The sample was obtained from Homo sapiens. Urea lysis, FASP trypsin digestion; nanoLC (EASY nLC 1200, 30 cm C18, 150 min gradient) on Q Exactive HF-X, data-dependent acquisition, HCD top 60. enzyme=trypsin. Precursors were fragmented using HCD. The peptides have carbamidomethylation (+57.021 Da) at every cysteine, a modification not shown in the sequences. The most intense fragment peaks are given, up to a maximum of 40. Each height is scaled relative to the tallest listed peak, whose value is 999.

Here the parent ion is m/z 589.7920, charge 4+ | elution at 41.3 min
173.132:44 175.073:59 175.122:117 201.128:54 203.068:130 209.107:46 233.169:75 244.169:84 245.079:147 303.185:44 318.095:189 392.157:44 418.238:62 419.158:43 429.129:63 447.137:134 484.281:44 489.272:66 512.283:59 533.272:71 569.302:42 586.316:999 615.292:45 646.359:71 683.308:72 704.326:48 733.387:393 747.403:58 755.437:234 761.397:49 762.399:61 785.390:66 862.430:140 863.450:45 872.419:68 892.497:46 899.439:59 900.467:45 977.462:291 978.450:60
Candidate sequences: {"HAHENDITHFYMLTIDKDR": "90%"}
Share of listed intensity explained: 12% | Bonds covered: 7 of 18 | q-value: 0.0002 | From protein: Histone-lysine N-methyltransferase NSD2 (NSD2, O96028) | Position in protein: 1108-1126 | Observed mass: 2355.139 Da | Residues whose order the peaks leave open: H1-A2, H3-Y11, M12-L13, K17-D18
Fragment assignments: y1 175.122 | b2 209.107 | y3 418.238 | y4 533.272 | y5 646.359 | b11²⁺ 683.308 | y6 747.403 | y12-H2O²⁺ 761.397